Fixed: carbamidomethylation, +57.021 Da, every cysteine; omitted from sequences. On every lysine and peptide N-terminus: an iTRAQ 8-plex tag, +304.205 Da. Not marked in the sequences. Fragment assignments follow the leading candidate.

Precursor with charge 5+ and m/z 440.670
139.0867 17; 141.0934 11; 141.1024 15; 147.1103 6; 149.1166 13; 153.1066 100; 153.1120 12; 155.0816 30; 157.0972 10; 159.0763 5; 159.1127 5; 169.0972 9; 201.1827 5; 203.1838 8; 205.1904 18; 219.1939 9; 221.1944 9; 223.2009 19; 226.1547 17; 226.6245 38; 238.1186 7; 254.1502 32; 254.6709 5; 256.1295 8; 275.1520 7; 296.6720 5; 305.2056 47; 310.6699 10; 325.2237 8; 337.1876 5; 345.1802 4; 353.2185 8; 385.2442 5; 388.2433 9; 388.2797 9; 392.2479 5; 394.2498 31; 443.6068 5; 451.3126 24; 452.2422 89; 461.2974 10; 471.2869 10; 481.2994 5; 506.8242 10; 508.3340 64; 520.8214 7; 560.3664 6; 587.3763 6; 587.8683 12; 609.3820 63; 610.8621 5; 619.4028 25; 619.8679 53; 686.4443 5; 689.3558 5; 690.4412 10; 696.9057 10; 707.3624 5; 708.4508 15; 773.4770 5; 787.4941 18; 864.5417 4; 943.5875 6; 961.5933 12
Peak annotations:
y1 +K 451.3126
y2 +G 508.3340
y2²⁺ 254.6709
y3 +T 609.3820
y4 +V 708.4508
y6 +GV 864.5417
y7 +P 961.5933
y7²⁺ 481.2994
b1 +M(ox) 452.2422
b4 +PAS 707.3624
b6²⁺ +VK 619.8679
b8²⁺ +PG 696.9057
y4-H2O 690.4412
y7-H2O 943.5875
b4-H2O 689.3558
b6-H2O²⁺ 610.8621
int. PA-CO 141.1024
int. PG 155.0816
int. GV 157.0972
int. AS 159.0763
int. PA 169.0972
int. PAS-H2O 238.1186
int. PGV 254.1502
int. PAS 256.1295
int. PGVV 353.2185
int. KPG 587.3763
int. SVK 619.4028
int. VKPG 686.4443
int. PASVK 787.4941
tag ion 305.2056
Candidate peptides:
  M(ox)PASVKPGVVTGK 99%
Modified residues: oxidation on M1
Monoisotopic mass: 2198.3225 Da
Intensity explained: 57%
Observed mass: 2198.314 Da
Residues the ladder does not order: P2-S4, V5-K6

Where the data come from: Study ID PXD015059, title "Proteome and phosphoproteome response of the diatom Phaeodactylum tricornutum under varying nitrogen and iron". This sample is of Phaeodactylum tricornutum origin. Sample details: material: cells; fraction: fraction 1. Instrument used: LTQ Orbitrap Velos.